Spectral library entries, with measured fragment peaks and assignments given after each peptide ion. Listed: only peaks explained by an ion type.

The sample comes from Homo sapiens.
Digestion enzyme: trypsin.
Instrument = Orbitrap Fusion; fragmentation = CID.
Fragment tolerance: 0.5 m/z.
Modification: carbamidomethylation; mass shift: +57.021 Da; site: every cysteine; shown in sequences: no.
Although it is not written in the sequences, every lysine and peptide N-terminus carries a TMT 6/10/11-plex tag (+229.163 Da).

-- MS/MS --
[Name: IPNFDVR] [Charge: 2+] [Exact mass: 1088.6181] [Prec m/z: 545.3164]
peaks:
175.11 / 4 "y1"
257.16 / 3 "y2-NH3"
274.19 / 66 "y2"
315.32 / 4 "a1"
343.27 / 14 "b1"
554.34 / 1 "b3"
747.31 / 15 "y6"
748.46 / 3 "y6 iso1"
816.31 / 100 "b5"
817.44 / 19 "b5 iso1"
Confidence: 95%